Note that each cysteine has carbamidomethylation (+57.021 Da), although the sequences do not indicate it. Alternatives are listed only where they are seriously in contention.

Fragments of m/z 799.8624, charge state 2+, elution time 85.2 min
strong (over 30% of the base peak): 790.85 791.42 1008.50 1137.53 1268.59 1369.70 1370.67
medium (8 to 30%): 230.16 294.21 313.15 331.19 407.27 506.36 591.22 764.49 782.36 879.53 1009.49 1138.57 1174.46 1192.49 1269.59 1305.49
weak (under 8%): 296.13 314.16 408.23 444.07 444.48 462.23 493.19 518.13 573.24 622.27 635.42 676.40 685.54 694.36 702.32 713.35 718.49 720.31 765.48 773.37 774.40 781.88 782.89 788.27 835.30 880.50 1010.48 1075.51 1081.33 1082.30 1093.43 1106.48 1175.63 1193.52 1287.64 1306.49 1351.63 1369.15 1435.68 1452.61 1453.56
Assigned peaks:
- 230.16: b2
- 294.21: y2
- 313.15: b3-H2O
- 331.19: b3
- 407.27: y3
- 408.23: y3 isotope
- 462.23: b4
- 506.36: y4
- 573.24: b5-H2O
- 591.22: b5
- 635.42: y5
- 685.54: y11 2+
- 702.32: b6-H2O
- 720.31: b6
- 764.49: y6
- 765.48: y6 isotope
- 790.85: prec-H2O 2+
- 835.30: b7
- 879.53: y7
- 880.50: y7 isotope
- 1008.50: y8
- 1009.49: y8 isotope
- 1075.51: b9-H2O
- 1093.43: b9
- 1137.53: y9
- 1138.57: y9 isotope
- 1174.46: b10-H2O
- 1175.63: b10-H2O isotope
- 1192.49: b10
- 1193.52: b10 isotope
- 1268.59: y10
- 1269.59: y10 isotope
- 1287.64: b11-H2O
- 1305.49: b11
- 1306.49: b11 isotope
- 1351.63: y11-H2O
- 1369.70: y11
- 1370.67: y11 isotope
- 1435.68: b12-NH3
- 1452.61: b12
- 1453.56: b12 isotope
Top candidate: TQTMEEDEEVLFK, 0.99
PTMs: none | Chemical formula: C68H107N15O27S | Theoretical neutral mass: 1597.7182 Da | Mass error: -4.9 ppm | Bond coverage: 11 of 12 | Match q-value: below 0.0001 | Source protein: RanBD1 domain-containing protein (AB1Y20_021016, A0AB34JL32) | Protein's organism: Prymnesium parvum | Precursor neutral mass: 1597.710 Da | Order not shown by the fragments: T1-Q2

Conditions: This one is from Prymnesium parvum. Conditions of this sample: strain: 12B1; material: lyophilized cell pellet; extract: tryptic peptides (urea/SDS lysate). Protease used: trypsin. Fragmentation: CID; instrument: Orbitrap Fusion. The fragment scans are low resolution (about ±0.5 m/z).